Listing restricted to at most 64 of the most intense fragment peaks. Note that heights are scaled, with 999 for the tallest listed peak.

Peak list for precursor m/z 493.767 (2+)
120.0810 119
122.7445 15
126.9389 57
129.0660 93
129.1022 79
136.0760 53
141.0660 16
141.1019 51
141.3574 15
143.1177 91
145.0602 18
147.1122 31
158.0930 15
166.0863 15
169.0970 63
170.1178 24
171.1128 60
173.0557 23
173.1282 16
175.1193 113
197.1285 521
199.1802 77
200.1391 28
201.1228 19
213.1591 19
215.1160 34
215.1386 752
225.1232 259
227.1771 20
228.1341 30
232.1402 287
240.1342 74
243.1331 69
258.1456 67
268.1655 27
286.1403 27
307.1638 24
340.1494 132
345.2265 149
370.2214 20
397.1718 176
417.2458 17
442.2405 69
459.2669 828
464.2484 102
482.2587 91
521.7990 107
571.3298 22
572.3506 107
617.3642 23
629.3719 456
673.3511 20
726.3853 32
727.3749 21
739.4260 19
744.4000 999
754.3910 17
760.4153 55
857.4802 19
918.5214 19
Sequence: EIDGINIGR
Confidence in the match: 99%
Mods: none
Chemical formula: C41H71N13O15
Monoisotopic mass: 985.5193 Da
Intensity explained: 71%
Bond coverage: 8 of 8
From protein: Tight junction protein ZO-1 (TJP1, A0A2B4RRX7)
Location: 42-50
Measured neutral mass: 985.519 Da
Order not fixed by the main ion series: none
Matched peaks: 744.4000 = y7 | 459.2669 = y4 | 215.1386 = a2 | 629.3719 = y6 | 232.1402 = y2 | 225.1232 = b2-H2O | 397.1718 = b4-H2O | 345.2265 = y3 | 340.1494 = b3-H2O | 175.1193 = y1 | 572.3506 = y5 | 143.1177 = internal-GI-CO | 243.1331 = b2 | 442.2405 = y4-NH3 | 171.1128 = internal-GI | 215.1160 = y2-NH3 | 726.3853 = y7-H2O | 228.1341 = internal-IN | 200.1391 = internal-IN-CO | 286.1403 = internal-IDG | 173.0557 = internal-DG | 727.3749 = y7-NH3 | 857.4802 = y8 | 145.0602 = internal-DG-CO | 158.0930 = y1-NH3

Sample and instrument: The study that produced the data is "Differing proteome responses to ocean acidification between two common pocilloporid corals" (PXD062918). Biological source: Stylophora pistillata. Sample details: material: whole body tissue; treatment: seawater pCO2 ~940 ppm; time: 62 days; medium: seawater at 28 C; method: Q Exactive HF, label-free. Enzyme used for proteolysis: trypsin. Fragmentation mode: HCD.